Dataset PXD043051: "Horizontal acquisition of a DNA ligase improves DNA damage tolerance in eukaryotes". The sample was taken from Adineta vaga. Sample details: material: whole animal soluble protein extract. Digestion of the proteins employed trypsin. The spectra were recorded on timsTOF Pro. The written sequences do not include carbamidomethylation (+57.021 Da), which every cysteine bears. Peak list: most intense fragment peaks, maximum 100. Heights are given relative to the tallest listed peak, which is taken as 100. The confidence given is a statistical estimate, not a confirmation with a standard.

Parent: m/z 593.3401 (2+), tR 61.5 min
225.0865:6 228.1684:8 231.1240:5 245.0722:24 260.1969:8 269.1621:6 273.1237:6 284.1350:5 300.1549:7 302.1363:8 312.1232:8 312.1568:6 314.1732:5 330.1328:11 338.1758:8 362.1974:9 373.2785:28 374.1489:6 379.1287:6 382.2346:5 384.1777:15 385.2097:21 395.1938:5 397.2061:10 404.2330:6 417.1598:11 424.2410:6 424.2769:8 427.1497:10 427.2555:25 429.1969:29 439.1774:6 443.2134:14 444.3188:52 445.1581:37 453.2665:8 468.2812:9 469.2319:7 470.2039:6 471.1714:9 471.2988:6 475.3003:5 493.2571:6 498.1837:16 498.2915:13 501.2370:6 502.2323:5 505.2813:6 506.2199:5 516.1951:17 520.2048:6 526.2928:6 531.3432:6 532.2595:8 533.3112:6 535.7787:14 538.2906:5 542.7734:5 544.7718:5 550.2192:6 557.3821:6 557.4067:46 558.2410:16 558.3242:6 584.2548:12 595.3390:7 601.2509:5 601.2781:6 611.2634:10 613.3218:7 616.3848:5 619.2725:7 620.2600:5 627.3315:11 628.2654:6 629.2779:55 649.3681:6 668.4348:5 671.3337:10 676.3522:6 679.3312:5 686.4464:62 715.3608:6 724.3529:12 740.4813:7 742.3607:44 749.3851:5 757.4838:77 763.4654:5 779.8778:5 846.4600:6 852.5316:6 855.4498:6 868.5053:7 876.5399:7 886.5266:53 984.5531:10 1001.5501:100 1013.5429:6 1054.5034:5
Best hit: ALDEAEIALLK
Confidence in the match: very high
Formula: C53H92N12O18
Theoretical neutral mass: 1184.6653 Da
Mass error: +0.3 ppm
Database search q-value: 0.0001
Measured neutral mass: 1184.666 Da
Stretches of unproven order: A1-L2, L10-K11
Ions assigned:
260.20,y2+
373.28,y3+
444.32,y4+
557.41,y5+
686.45,y6+
757.48,y7+
886.53,y8+
1001.55,y9+
300.15,b3+
429.20,b4+
629.28,b6+
742.36,b7+
668.43,y6-H2O+
868.51,y8-H2O+
611.26,b6-H2O+
724.35,b7-H2O+
314.17,int. AEI
385.21,int. AEIA
427.26,int. EIAL
443.21,int. EAEI
445.16,int. DEAE